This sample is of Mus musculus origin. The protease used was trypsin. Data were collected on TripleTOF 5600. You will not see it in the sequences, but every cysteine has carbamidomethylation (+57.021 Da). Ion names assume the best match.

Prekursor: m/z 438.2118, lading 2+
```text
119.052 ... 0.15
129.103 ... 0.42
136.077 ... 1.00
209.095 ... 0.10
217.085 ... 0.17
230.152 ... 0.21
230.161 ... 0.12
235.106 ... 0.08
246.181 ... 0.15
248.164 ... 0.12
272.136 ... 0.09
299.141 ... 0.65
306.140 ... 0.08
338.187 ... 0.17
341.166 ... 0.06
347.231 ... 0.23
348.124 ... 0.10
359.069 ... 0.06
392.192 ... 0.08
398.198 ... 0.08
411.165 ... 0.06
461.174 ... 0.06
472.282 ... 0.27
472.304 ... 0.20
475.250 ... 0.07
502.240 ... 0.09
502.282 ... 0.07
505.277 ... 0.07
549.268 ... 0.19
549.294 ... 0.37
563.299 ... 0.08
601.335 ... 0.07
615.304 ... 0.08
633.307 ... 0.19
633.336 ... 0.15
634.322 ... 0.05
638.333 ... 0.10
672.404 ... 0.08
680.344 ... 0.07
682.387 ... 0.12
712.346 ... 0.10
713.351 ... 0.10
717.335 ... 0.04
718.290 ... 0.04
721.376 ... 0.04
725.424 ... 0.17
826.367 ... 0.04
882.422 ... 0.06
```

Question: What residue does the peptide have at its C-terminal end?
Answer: V (valine).

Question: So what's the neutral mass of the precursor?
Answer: 874.409 Da, calculated as (m/z − 1.00728) × 2.

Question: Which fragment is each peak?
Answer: 136.077 imm Y | 246.181 y(2) | 299.141 a(2) | 347.231 y(3) | 549.294 y(5) | 712.346 y(6)

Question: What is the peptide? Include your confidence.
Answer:
- YYSDTKV (strong, 95%)

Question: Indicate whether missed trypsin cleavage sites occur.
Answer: 1, located after K6.

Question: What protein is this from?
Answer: Electron transfer flavoprotein regulatory factor 1 (Etfrf1, Q91V16), residues 80 to 86.

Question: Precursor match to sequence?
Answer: theoretical_mz=438.2109; error=+2.1 ppm.